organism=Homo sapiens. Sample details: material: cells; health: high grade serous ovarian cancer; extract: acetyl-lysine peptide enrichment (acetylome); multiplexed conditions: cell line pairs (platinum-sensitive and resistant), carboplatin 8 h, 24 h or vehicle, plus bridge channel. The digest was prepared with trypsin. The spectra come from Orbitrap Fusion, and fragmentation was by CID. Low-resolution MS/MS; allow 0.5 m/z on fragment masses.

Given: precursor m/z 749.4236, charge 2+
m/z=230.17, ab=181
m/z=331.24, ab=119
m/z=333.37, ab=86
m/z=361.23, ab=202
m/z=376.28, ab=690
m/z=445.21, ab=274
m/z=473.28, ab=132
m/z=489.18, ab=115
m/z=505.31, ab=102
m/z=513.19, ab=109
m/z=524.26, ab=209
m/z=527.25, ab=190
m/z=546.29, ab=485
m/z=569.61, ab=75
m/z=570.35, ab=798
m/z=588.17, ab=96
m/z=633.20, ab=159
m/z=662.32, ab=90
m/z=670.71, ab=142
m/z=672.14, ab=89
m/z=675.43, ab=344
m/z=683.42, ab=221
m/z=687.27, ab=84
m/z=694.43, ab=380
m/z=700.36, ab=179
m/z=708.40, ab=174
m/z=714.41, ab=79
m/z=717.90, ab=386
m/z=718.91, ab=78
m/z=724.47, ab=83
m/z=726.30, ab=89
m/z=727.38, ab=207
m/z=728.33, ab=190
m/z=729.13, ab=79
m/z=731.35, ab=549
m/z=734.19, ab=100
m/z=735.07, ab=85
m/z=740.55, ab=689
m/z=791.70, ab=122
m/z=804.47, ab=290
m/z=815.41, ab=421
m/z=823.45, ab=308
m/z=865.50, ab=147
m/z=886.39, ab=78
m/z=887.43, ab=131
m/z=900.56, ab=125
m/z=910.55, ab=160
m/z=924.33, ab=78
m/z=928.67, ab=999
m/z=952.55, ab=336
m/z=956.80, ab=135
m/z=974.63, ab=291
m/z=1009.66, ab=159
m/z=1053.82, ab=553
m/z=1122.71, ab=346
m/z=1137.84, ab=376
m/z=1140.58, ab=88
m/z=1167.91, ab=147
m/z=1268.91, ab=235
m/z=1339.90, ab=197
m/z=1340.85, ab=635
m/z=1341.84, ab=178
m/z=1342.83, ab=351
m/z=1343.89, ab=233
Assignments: 376.28 y1 +K[TMT6plex], 546.29 y3 +GL, 675.43 y4 +E, 804.47 y5 +E, 974.63 y6 +K[Acetyl], 1137.84 y7 +Y, 569.61 y7^2+, 361.23 b1 +[TMT6plex]-M, 524.26 b2 +Y, 694.43 b3 +K[Acetyl], 823.45 b4 +E, 952.55 b5 +E, 1009.66 b6 +G, 505.31 b6^2+, 1122.71 b7 +L, 333.37 a1, 740.55 parent-H2O^2+
Top hit: [TMT6plex]-MYK[Acetyl]EEGLK[TMT6plex] 0.99
Mods: a TMT 6/10/11-plex tag on the N-terminus, acetylation on K3 and a TMT 6/10/11-plex tag on K8; Precursor mass error: +0.8 ppm; Share of listed intensity explained: 35%; Backbone bonds with an ion: 7 of 7; Source protein: Solute carrier family 25 member 3 (SLC25A3, Q00325); Residues: 207-214; Protein's organism: Homo sapiens; Precursor neutral mass: 1496.833 Da; Order taken from the database: none